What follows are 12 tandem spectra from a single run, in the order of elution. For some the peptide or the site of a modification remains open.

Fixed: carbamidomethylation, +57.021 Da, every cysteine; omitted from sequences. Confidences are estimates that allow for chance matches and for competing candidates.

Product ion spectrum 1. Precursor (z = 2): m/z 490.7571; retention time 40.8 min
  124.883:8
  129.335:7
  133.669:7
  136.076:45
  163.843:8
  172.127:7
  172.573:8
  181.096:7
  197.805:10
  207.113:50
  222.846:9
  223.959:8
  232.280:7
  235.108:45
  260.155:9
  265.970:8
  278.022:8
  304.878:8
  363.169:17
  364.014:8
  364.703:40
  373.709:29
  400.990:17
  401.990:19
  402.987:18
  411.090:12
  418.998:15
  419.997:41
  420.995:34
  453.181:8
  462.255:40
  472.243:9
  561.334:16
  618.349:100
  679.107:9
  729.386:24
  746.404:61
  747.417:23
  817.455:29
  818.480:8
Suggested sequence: YAQGVSKK(+100.02) (70%) or YAQGVSK(+100.02)K (20%)
Positional isomers that this scan does not fully resolve.
Fragment assignments (first sequence): 618.349 y5; 746.404 y6; 207.113 a2; 136.076 imm. Y; 235.108 b2; 462.255 y3; 364.703 y6-H2O²⁺; 817.455 y7; 373.709 y6²⁺; 729.386 y6-NH3; 363.169 b3; 561.334 y4

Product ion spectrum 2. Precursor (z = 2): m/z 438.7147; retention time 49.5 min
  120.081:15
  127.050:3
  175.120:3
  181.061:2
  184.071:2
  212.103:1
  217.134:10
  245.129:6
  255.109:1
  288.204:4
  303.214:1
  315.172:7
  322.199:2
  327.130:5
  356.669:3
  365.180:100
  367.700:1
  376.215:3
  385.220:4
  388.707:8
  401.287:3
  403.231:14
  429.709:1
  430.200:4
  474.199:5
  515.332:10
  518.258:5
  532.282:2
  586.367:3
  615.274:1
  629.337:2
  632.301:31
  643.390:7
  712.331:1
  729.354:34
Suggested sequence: PNFDDIR (80%) or anything else (20%)
Fragment assignments: 120.081 imm. F; 403.231 y3; 474.199 b4; 518.258 y4; 430.200 parent-NH3²⁺; 288.204 y2; 385.220 y3-H2O; 175.120 y1; 429.709 parent-H2O²⁺; 212.103 b2

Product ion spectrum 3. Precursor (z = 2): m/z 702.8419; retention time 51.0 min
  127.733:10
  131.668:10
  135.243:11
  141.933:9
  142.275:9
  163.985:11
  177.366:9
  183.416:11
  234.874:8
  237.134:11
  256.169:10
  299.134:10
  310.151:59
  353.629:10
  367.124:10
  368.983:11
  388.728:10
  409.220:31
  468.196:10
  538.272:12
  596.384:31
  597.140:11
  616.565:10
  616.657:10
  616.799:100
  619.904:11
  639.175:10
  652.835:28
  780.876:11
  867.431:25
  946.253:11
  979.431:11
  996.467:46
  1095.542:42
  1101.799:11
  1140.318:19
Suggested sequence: TAHVEYETAK(+100.02)R (40%) or anything else (60%)
Fragment assignments: 616.799 y9²⁺; 310.151 b3; 996.467 y7; 1095.542 y8; 409.220 b4; 867.431 y6; 538.272 b5; 979.431 y7-NH3; 237.134 internal HV

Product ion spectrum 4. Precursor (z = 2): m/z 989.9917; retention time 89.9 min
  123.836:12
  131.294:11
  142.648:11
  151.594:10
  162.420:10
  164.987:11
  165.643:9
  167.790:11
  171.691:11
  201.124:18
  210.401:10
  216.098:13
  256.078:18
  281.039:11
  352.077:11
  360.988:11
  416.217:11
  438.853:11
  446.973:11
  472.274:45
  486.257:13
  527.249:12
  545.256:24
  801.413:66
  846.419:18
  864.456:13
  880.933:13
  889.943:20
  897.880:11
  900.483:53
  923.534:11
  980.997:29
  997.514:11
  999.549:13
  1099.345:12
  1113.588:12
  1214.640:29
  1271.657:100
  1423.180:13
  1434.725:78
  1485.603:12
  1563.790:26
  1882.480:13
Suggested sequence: SISQEYGTNVVGGTNPK(+100.02)K (75%) or SISQEYGTNVVGGTNPKK(+100.02) (15%)
Positional isomers that this scan does not fully resolve.
Fragment assignments (first sequence): 1271.657 y12; 1434.725 y13; 801.413 y7; 900.483 y8; 472.274 y3; 980.997 parent-H2O²⁺; 1214.640 y11; 1563.790 y14; 545.256 b5; 889.943 y16²⁺; 846.419 y15²⁺; 201.124 b2; 216.098 internal SQ; 999.549 y9; 880.933 y16-H2O²⁺; 1113.588 y10; 527.249 b5-H2O; 416.217 b4

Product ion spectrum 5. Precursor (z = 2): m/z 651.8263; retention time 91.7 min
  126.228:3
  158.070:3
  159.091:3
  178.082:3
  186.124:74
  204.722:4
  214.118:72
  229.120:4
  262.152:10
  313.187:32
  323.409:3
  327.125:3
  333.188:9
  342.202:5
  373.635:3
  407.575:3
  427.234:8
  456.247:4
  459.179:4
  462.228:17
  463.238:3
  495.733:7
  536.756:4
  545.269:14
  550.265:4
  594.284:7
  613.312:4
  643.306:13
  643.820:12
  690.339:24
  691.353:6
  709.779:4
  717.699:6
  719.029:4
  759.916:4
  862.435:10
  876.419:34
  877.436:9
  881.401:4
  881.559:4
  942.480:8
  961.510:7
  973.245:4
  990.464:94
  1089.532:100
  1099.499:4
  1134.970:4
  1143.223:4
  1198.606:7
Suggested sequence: NVVNWK(+100.02)EASR (90%)
Chemical formula: C56H87N17O19; Specificity: one end was not made by the enzyme; Residues whose order the peaks leave open: N1-V2, S9-R10
Fragment assignments: 1089.532 y8; 990.464 y7; 186.124 a2; 214.118 b2; 876.419 y6; 313.187 b3; 690.339 y5; 462.228 y4; 545.269 y8²⁺; 643.306 parent-NH3²⁺; 262.152 y2; 333.188 y3; 427.234 b4; 495.733 y7²⁺; 613.312 b5; 536.756 y8-NH3²⁺; 159.091 imm. W

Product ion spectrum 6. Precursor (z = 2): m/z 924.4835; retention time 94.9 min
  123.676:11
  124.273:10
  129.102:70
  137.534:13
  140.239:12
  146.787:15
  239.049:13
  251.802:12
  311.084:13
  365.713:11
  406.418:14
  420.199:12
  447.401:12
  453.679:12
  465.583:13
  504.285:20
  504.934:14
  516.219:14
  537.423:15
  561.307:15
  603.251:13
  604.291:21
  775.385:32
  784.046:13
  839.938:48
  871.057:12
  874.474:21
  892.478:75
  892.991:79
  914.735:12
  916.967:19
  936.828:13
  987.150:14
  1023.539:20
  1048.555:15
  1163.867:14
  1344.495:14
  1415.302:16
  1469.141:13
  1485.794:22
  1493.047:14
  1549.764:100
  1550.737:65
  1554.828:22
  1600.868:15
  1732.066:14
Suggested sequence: GLKPNDTVSFK(+100.02)GPIM(+15.99)K (40%) or anything else (60%)
Fragment assignments: 1549.764 y13; 129.102 y1-H2O; 775.385 y13²⁺; 1554.828 b14; 504.285 y4; 561.307 y5

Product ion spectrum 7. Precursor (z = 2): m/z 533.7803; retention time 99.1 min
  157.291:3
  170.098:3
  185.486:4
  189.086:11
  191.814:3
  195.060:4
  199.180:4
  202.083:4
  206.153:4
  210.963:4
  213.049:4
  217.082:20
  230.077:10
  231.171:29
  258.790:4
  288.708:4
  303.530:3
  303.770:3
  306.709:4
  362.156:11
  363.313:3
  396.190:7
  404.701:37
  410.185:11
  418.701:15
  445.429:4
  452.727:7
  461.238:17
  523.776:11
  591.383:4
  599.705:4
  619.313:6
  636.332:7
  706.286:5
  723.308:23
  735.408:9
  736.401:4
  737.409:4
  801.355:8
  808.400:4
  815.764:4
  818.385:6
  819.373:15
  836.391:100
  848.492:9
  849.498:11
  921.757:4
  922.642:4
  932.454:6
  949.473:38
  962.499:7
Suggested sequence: DNGK(+100.02)HALIV (90%)
Chemical formula: C46H75N13O16; Specificity: one end was not made by the enzyme; Residues whose order the peaks leave open: D1-N2, G3-A6
Fragment assignments: 836.391 b7; 949.473 b8; 231.171 y2; 723.308 b6; 819.373 b7-NH3; 418.701 b7²⁺; 410.185 b7-NH3²⁺; 362.156 b6²⁺; 230.077 b2; 932.454 b8-NH3; 818.385 b7-H2O; 706.286 b6-NH3; 213.049 b2-NH3; 808.400 a7; 202.083 a2

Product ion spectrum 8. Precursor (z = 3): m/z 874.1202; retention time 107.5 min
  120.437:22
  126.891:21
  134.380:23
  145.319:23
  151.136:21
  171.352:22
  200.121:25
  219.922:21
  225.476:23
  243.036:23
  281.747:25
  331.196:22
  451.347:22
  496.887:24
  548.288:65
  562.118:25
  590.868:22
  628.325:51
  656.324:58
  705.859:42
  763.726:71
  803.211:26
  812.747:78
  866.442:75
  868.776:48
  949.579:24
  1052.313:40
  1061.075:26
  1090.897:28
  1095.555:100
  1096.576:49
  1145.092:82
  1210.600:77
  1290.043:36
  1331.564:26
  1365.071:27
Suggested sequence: unknown

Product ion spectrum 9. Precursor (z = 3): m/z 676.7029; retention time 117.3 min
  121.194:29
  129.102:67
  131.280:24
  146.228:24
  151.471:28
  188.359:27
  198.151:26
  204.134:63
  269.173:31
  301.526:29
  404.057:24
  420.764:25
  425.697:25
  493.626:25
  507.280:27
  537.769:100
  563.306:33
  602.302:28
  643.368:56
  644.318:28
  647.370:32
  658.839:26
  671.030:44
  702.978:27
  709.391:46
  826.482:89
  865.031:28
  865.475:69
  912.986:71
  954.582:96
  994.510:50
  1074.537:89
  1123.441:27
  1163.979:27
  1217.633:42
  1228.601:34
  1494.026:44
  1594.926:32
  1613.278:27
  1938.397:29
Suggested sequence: SDRLQLLKPFK(+100.02)PWDGK (40%) or anything else (60%)
Fragment assignments: 537.769 y8²⁺; 954.582 b8; 1074.537 y8; 826.482 b7; 912.986 b14²⁺; 129.102 y1-H2O; 204.134 y2; 671.030 parent-NH3³⁺; 602.302 y5

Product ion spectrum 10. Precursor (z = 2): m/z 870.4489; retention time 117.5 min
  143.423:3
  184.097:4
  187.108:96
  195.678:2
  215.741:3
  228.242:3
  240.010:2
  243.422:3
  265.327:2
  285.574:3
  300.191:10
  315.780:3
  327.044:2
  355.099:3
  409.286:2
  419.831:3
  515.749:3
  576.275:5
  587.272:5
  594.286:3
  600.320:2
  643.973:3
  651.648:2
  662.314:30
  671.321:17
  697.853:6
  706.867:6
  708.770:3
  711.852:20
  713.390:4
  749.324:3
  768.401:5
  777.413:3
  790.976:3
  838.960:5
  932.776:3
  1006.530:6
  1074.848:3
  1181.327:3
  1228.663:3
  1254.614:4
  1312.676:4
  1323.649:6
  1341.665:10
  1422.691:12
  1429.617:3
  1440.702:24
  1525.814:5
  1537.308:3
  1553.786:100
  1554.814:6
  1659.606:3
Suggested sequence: TAFK(+100.02)PHELTESVLPA (40%) or anything else (60%)
Fragment assignments: 1553.786 b13; 187.108 y2; 662.314 b11-H2O²⁺; 1440.702 b12; 711.852 b12-H2O²⁺; 671.321 b11²⁺; 1422.691 b12-H2O; 300.191 y3

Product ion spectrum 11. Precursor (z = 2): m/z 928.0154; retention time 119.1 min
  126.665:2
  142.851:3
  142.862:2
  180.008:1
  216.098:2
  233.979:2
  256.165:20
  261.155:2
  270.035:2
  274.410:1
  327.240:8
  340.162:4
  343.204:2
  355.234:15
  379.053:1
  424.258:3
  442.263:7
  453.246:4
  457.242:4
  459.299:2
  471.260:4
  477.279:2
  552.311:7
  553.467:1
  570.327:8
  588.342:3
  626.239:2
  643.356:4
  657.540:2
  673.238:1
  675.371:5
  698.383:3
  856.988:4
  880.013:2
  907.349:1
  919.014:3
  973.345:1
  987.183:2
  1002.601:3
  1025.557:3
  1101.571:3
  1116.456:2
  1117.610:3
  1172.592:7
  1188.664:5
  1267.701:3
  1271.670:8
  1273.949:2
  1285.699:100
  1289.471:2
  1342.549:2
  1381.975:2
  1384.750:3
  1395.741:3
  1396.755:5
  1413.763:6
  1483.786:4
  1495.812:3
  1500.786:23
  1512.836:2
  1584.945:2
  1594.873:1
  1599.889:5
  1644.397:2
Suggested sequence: AAIVSQPADTLLSK(+100.02)VNK (90%)
Chemical formula: C81H139N21O28; Specificity: one end was not made by the enzyme; Residues whose order the peaks leave open: T10-L12, N16-K17
Fragment assignments: 1285.699 y11; 1500.786 y13; 256.165 b3; 355.234 b4; 327.240 a4; 570.327 b6; 442.263 b5; 552.311 b6-H2O; 1413.763 y12; 1599.889 y14; 1396.755 y12-NH3; 1188.664 y10; 675.371 y5; 856.988 y15²⁺; 1483.786 y13-NH3; 643.356 y11²⁺; 919.014 parent-H2O²⁺; 1267.701 b13; 424.258 b5-H2O; 1495.812 b14; 698.383 y12-H2O²⁺; 1117.610 y9; 588.342 y4; 1002.601 y8; 1395.741 y12-H2O; 343.204 y3-NH3; 216.098 internal SQ; 261.155 y2; 1594.873 b15

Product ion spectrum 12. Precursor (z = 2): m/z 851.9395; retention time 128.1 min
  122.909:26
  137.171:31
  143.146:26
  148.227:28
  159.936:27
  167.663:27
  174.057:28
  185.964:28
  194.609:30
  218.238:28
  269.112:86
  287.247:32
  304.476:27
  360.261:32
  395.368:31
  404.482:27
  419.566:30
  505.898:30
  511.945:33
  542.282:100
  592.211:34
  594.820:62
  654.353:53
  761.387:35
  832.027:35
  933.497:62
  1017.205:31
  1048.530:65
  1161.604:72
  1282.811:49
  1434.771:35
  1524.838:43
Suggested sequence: IAEK(+100.02)LDPIHAFVSY (40%) or anything else (60%)
Fragment assignments: 542.282 b4; 269.112 y2; 1161.604 y10; 1048.530 y9; 933.497 y8; 594.820 b10²⁺; 1434.771 b12; 761.387 b13²⁺

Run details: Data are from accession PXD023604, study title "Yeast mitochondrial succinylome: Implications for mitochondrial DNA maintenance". Derived from Saccharomyces cerevisiae. Mitoplast proteins acetone-precipitated, reduced, alkylated, trypsin-digested, oxidised with H2O2, C18 SPE; 5% kept for protein background, 95% enriched with anti-succinyllysine antibody resin; LC-MS/MS on LTQ Orbitrap Elite. Sample details: material: mitochondria (mitoplasts); genotype: wild type; extract: anti-succinyllysine enrichment. Enzymatic digestion was performed using trypsin. The instrument was LTQ Orbitrap Elite, and the fragmentation method was HCD.